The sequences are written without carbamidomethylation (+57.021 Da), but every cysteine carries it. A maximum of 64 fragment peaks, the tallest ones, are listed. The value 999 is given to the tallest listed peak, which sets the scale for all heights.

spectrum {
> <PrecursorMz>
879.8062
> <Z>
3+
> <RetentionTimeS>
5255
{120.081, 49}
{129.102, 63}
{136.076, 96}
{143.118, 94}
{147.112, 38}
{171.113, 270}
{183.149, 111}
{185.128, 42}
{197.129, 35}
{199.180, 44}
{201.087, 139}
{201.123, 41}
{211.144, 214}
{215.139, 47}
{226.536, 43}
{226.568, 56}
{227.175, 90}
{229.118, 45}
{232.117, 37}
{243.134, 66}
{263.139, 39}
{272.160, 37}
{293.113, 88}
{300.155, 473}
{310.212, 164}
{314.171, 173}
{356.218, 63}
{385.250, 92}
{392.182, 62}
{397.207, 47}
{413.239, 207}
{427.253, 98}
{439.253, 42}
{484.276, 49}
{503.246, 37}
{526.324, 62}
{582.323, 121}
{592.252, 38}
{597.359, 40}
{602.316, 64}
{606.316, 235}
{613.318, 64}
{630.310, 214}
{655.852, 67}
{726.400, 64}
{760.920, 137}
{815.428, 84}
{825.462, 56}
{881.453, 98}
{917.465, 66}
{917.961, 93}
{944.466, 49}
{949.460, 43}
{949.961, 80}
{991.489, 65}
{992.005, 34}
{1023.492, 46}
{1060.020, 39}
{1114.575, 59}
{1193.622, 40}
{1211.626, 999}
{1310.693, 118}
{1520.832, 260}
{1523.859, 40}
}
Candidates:
1) VAEILAEVYEPIVPGLEGKPGEAEK (almost certain, 99%)
Error: +0.7 ppm
Share of listed intensity explained: 83%
Backbone bonds with an ion: 14 of 24
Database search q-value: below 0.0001
Source protein: Alcohol dehydrogenase, class IV (Ferpe_1767, H9UE77)
Precursor neutral mass: 2636.397 Da
Peptide ends: one end was not made by the enzyme
Fragment ions:
- y1-H2O, 129.102
- imm. Y, 136.076
- a2, 143.118
- y1, 147.112
- b2, 171.113
- internal PI-CO, 183.149
- internal LA, 185.128
- internal VP, 197.129
- internal IL-CO, 199.180
- internal AE, 201.087
- internal EV-CO, 201.123
- internal PI, 211.144
- internal EI-CO, 215.139
- internal IL, 227.175
- internal EV, 229.118
- internal EI, 243.134
- internal VY, 263.139
- a3, 272.160
- internal YE, 293.113
- b3, 300.155
- internal PIV, 310.212
- internal AEI, 314.171
- internal EIL, 356.218
- internal EVY, 392.182
- internal PGLE, 397.207
- b4, 413.239
- internal AEIL, 427.253
- internal EPIV, 439.253
- internal YEPI, 503.246
- b5, 526.324
- internal PGLEGK, 582.323
- b6, 597.359
- y12++, 606.316
- y6, 630.310
- y13++, 655.852
- b7, 726.400
- y15++, 760.920
- y8, 815.428
- y9, 944.466
- y11, 1114.575
- y12-H2O, 1193.622
- y12, 1211.626
- y13, 1310.693
- y15, 1520.832

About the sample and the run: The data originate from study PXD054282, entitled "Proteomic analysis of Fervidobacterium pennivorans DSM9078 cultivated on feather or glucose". Organism: Fervidobacterium pennivorans DSM 9078. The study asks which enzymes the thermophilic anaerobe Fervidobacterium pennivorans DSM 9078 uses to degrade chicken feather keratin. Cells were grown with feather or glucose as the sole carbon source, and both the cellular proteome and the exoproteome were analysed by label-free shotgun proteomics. Sample conditions: strain: DSM 9078; genome: CP003260. The digesting enzyme was trypsin. Spectra from Orbitrap Exploris 480.